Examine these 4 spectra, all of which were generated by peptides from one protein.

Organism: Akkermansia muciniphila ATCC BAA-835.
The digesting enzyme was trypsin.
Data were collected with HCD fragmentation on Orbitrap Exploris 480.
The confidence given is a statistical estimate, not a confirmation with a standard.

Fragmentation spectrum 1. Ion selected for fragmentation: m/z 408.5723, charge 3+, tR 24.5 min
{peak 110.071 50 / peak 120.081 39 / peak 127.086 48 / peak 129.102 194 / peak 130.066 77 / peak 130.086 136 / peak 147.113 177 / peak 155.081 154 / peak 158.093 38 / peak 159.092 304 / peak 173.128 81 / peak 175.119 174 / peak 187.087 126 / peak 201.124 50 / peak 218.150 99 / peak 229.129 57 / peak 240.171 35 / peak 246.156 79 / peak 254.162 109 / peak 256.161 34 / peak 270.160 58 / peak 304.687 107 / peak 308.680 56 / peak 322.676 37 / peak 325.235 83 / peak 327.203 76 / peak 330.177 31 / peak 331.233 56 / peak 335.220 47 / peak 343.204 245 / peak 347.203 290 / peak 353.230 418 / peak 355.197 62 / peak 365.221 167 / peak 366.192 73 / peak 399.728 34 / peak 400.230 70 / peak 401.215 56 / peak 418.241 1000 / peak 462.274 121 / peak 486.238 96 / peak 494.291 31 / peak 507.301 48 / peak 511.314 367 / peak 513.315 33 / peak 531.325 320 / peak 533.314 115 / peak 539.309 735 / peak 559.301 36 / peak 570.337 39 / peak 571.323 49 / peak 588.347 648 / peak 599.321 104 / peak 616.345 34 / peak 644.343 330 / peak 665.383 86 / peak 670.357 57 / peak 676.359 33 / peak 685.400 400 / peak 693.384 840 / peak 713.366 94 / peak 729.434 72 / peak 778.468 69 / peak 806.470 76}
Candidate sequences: {"RPVWPGIATAR": "confident"}
Matched peaks:
{peak 110.071 50 ? / peak 120.081 39 ? / peak 127.086 48 int PG-CO / peak 129.102 194 ? / peak 130.066 77 ? / peak 130.086 136 ? / peak 147.113 177 ? / peak 155.081 154 int PG / peak 158.093 38 y1-NH3 / peak 159.092 304 immonium W / peak 173.128 81 ? / peak 175.119 174 y1 / peak 187.087 126 ? / peak 201.124 50 ? / peak 218.150 99 ? / peak 229.129 57 y2-NH3 / peak 240.171 35 ? / peak 246.156 79 y2 / peak 254.162 109 b2 / peak 256.161 34 ? / peak 270.160 58 b4 2+ / peak 304.687 107 ? / peak 308.680 56 ? / peak 322.676 37 ? / peak 325.235 83 a3 / peak 327.203 76 ? / peak 330.177 31 y3-NH3 / peak 331.233 56 ? / peak 335.220 47 b3-H2O / peak 343.204 245 y7 2+ / peak 347.203 290 y3 / peak 353.230 418 b3 / peak 355.197 62 ? / peak 365.221 167 ? / peak 366.192 73 ? / peak 399.728 34 ? / peak 400.230 70 y4-H2O / peak 401.215 56 y4-NH3 / peak 418.241 1000 y4 / peak 462.274 121 ? / peak 486.238 96 ? / peak 494.291 31 ? / peak 507.301 48 ? / peak 511.314 367 a4 / peak 513.315 33 y5-H2O / peak 531.325 320 y5 / peak 533.314 115 ? / peak 539.309 735 b4 / peak 559.301 36 ? / peak 570.337 39 y6-H2O / peak 571.323 49 y6-NH3 / peak 588.347 648 y6 / peak 599.321 104 ? / peak 616.345 34 ? / peak 644.343 330 ? / peak 665.383 86 ? / peak 670.357 57 ? / peak 676.359 33 b6-NH3 / peak 685.400 400 y7 / peak 693.384 840 b6 / peak 713.366 94 ? / peak 729.434 72 ? / peak 778.468 69 a7 / peak 806.470 76 b7}

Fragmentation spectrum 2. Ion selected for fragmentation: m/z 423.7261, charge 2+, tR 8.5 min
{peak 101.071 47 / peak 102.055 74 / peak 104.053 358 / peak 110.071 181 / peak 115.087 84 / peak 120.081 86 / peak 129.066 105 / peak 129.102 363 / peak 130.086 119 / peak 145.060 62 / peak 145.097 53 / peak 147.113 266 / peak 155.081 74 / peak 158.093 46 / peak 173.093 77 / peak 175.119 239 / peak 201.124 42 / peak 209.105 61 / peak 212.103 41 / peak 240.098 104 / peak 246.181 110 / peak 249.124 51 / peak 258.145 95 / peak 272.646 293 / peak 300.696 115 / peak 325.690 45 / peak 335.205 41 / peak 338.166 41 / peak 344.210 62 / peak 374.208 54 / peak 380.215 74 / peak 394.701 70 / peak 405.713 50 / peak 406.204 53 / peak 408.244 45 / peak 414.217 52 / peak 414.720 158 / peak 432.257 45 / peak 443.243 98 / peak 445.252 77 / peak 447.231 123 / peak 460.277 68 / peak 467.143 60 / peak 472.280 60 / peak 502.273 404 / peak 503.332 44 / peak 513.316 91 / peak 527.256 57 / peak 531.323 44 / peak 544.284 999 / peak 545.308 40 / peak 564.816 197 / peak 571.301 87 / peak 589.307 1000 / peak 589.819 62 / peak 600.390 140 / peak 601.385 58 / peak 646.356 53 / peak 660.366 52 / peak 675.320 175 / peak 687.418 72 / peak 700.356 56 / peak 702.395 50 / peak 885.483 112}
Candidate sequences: {"SGLSGAAQR": "confident"}
Matched peaks:
{peak 101.071 47 immonium Q / peak 102.055 74 ? / peak 104.053 358 ? / peak 110.071 181 ? / peak 115.087 84 ? / peak 120.081 86 ? / peak 129.066 105 ? / peak 129.102 363 ? / peak 130.086 119 ? / peak 145.060 62 b2 / peak 145.097 53 ? / peak 147.113 266 ? / peak 155.081 74 ? / peak 158.093 46 y1-NH3 / peak 173.093 77 ? / peak 175.119 239 y1 / peak 201.124 42 ? / peak 209.105 61 ? / peak 212.103 41 ? / peak 240.098 104 ? / peak 246.181 110 ? / peak 249.124 51 ? / peak 258.145 95 b3 / peak 272.646 293 ? / peak 300.696 115 ? / peak 325.690 45 ? / peak 335.205 41 ? / peak 338.166 41 ? / peak 344.210 62 ? / peak 374.208 54 ? / peak 380.215 74 ? / peak 394.701 70 ? / peak 405.713 50 ? / peak 406.204 53 ? / peak 408.244 45 ? / peak 414.217 52 ? / peak 414.720 158 p-H2O 2+ / peak 432.257 45 ? / peak 443.243 98 ? / peak 445.252 77 y4 / peak 447.231 123 ? / peak 460.277 68 ? / peak 467.143 60 ? / peak 472.280 60 ? / peak 502.273 404 y5 / peak 503.332 44 ? / peak 513.316 91 ? / peak 527.256 57 ? / peak 531.323 44 ? / peak 544.284 999 ? / peak 545.308 40 ? / peak 564.816 197 ? / peak 571.301 87 y6-H2O / peak 589.307 1000 y6 / peak 589.819 62 ? / peak 600.390 140 ? / peak 601.385 58 ? / peak 646.356 53 ? / peak 660.366 52 ? / peak 675.320 175 ? / peak 687.418 72 ? / peak 700.356 56 ? / peak 702.395 50 y7 / peak 885.483 112 ?}
Further peaks fit a co-eluting peptide: M(+15.99)KTFSAKPQEVERK [z=4] - y1 at 147.113; y3 at 432.257; y4 at 531.323; y5 at 660.366; y7 at 885.483

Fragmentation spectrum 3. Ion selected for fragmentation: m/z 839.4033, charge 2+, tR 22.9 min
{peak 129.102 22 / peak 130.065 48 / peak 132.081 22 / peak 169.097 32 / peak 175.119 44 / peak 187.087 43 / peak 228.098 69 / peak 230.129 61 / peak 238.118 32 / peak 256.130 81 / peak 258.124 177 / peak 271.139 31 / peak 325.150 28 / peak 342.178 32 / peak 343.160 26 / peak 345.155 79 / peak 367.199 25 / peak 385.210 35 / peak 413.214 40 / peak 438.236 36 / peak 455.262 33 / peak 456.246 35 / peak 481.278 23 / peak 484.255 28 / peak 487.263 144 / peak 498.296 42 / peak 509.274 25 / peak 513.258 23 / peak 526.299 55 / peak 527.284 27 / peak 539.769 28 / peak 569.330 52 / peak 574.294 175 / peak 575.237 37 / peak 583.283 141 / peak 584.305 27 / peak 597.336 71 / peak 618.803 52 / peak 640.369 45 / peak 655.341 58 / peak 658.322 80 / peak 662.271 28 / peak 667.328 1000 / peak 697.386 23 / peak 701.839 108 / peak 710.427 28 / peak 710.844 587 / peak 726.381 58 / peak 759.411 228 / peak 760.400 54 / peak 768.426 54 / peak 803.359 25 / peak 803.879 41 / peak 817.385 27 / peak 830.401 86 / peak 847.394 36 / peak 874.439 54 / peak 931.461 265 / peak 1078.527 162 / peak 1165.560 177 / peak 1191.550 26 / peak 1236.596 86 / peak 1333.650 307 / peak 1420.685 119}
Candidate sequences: {"AWSPASFGDGKSPSQR": "confident"}
Matched peaks:
{peak 129.102 22 ? / peak 130.065 48 ? / peak 132.081 22 ? / peak 169.097 32 int PA / peak 175.119 44 y1 / peak 187.087 43 ? / peak 228.098 69 ? / peak 230.129 61 a2 / peak 238.118 32 int SPA-H2O / peak 256.130 81 int SPA / peak 258.124 177 b2 / peak 271.139 31 ? / peak 325.150 28 ? / peak 342.178 32 ? / peak 343.160 26 int SPAS / peak 345.155 79 b3 / peak 367.199 25 ? / peak 385.210 35 ? / peak 413.214 40 ? / peak 438.236 36 ? / peak 455.262 33 ? / peak 456.246 35 ? / peak 481.278 23 ? / peak 484.255 28 ? / peak 487.263 144 y4 / peak 498.296 42 ? / peak 509.274 25 ? / peak 513.258 23 ? / peak 526.299 55 ? / peak 527.284 27 ? / peak 539.769 28 y10 2+ / peak 569.330 52 ? / peak 574.294 175 y5 / peak 575.237 37 ? / peak 583.283 141 y11 2+ / peak 584.305 27 ? / peak 597.336 71 ? / peak 618.803 52 y12 2+ / peak 640.369 45 ? / peak 655.341 58 ? / peak 658.322 80 y13-H2O 2+ / peak 662.271 28 ? / peak 667.328 1000 y13 2+ / peak 697.386 23 ? / peak 701.839 108 y14-H2O 2+ / peak 710.427 28 ? / peak 710.844 587 y14 2+ / peak 726.381 58 ? / peak 759.411 228 y7 / peak 760.400 54 ? / peak 768.426 54 ? / peak 803.359 25 ? / peak 803.879 41 y15 2+ / peak 817.385 27 ? / peak 830.401 86 p-H2O 2+ / peak 847.394 36 ? / peak 874.439 54 y8 / peak 931.461 265 y9 / peak 1078.527 162 y10 / peak 1165.560 177 y11 / peak 1191.550 26 b12 / peak 1236.596 86 y12 / peak 1333.650 307 y13 / peak 1420.685 119 y14}

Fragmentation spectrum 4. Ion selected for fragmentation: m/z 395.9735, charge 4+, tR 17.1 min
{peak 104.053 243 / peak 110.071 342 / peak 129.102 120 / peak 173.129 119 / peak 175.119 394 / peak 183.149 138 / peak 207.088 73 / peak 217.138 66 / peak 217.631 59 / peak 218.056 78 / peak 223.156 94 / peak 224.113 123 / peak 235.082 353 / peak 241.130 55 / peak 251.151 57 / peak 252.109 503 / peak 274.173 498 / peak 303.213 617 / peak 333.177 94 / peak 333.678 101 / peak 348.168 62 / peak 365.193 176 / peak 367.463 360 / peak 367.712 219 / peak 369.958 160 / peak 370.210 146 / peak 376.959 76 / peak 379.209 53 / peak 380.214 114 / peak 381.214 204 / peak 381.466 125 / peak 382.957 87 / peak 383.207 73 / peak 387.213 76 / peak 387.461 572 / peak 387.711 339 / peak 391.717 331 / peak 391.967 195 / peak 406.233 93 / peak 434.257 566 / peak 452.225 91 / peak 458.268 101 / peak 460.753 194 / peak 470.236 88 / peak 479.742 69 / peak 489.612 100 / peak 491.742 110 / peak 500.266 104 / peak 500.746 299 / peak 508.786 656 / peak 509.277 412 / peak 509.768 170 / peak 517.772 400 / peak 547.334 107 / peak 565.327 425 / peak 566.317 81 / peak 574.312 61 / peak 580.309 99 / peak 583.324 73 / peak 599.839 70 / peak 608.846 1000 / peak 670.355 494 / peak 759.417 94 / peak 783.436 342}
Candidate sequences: {"NHISLTRPDLMKR": "confident"}
Matched peaks:
{peak 104.053 243 immonium M / peak 110.071 342 immonium H / peak 129.102 120 ? / peak 173.129 119 ? / peak 175.119 394 y1 / peak 183.149 138 ? / peak 207.088 73 ? / peak 217.138 66 ? / peak 217.631 59 y3 2+ / peak 218.056 78 ? / peak 223.156 94 int HI-CO / peak 224.113 123 a2 / peak 235.082 353 b2-NH3 / peak 241.130 55 ? / peak 251.151 57 int HI / peak 252.109 503 b2 / peak 274.173 498 y4 2+ / peak 303.213 617 y2 / peak 333.177 94 ? / peak 333.678 101 b6 2+ / peak 348.168 62 b3-NH3 / peak 365.193 176 b3 / peak 367.463 360 y12 4+ / peak 367.712 219 y12 4+ M+1 / peak 369.958 160 ? / peak 370.210 146 ? / peak 376.959 76 ? / peak 379.209 53 ? / peak 380.214 114 y6 2+ / peak 381.214 204 ? / peak 381.466 125 ? / peak 382.957 87 ? / peak 383.207 73 b10 3+ / peak 387.213 76 ? / peak 387.461 572 ? / peak 387.711 339 ? / peak 391.717 331 p-NH3 4+ / peak 391.967 195 p-NH3 4+ M+1 / peak 406.233 93 y10 3+ / peak 434.257 566 y3 / peak 452.225 91 b4 / peak 458.268 101 y7 2+ / peak 460.753 194 ? / peak 470.236 88 int TRPD / peak 479.742 69 ? / peak 489.612 100 y12 3+ / peak 491.742 110 ? / peak 500.266 104 y8-NH3 2+ / peak 500.746 299 ? / peak 508.786 656 y8 2+ / peak 509.277 412 ? / peak 509.768 170 ? / peak 517.772 400 b9 2+ / peak 547.334 107 y4 / peak 565.327 425 y9 2+ / peak 566.317 81 ? / peak 574.312 61 b10 2+ / peak 580.309 99 ? / peak 583.324 73 ? / peak 599.839 70 y10-H2O 2+ / peak 608.846 1000 y10 2+ / peak 670.355 494 ? / peak 759.417 94 y6 / peak 783.436 342 ?}

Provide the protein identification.
Fibronectin type-III domain-containing protein (Amuc_1593, B2ULM6).

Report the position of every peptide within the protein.
SGLSGAAQR (55-63), NHISLTRPDLMKR (150-162), AWSPASFGDGKSPSQR (211-226), RPVWPGIATAR (321-331).

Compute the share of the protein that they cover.
They account for 49 of the protein's 486 residues (10%).